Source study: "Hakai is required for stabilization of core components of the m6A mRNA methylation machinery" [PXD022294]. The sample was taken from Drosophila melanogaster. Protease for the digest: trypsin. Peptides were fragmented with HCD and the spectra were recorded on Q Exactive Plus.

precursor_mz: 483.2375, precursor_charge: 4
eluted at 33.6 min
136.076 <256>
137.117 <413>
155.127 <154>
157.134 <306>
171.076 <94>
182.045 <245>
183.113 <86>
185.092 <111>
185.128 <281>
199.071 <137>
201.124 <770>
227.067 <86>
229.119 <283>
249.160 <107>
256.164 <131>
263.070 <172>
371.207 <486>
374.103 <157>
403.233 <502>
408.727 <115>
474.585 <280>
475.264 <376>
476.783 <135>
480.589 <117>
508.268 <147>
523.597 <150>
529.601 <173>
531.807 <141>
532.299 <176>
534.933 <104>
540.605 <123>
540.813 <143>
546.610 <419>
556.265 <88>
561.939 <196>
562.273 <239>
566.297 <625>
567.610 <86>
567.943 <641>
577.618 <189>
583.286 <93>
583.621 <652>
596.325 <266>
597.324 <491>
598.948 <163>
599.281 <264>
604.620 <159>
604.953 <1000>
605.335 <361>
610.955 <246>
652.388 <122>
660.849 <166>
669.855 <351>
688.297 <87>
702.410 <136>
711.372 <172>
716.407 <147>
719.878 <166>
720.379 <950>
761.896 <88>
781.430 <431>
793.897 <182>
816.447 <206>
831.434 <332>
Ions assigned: 136.076 is imm Y, 185.128 is y1, 201.124 is a2, 229.119 is b2, 256.164 is y2, 263.070 is int. DM[Oxidation], 403.233 is y3, 408.727 is y6 2+, 476.783 is y7 2+, 480.589 is y11 3+, 529.601 is y12 3+, 532.299 is y8-NH3 2+, 540.813 is y8 2+, 566.297 is y4, 567.943 is y13 3+, 596.325 is y9-H2O 2+, 605.335 is y9 2+, 610.955 is y14 3+, 660.849 is y10-H2O 2+, 669.855 is y10 2+, 702.410 is y5, 711.372 is y11-H2O 2+, 720.379 is y11 2+, 761.896 is y12-CH4SO 2+, 793.897 is y12 2+, 816.447 is y6
Leading candidate: VEDM[Oxidation]TEEQK[Label:13C(6)15N(2)]NK[Label:13C(6)15N(2)]YFAR[Label:13C(6)15N(4)] (99%)
Mods: oxidation on M4, a heavy SILAC label on K9, a heavy SILAC label on K11 and a heavy SILAC label on R15
Molecular formula: C63[13C]18H126N14[15N]8O29S
Calculated monoisotopic mass: 1928.9148 Da
Share of listed intensity explained: 46%
Bond coverage: 14 of 14
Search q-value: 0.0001
Protein: Stress-induced-phosphoprotein 1 (Stip1, Q9VPN5)
Location: 162-176
Taxon: Drosophila melanogaster
Precursor neutral mass: 1928.921 Da
Stretches of unproven order: none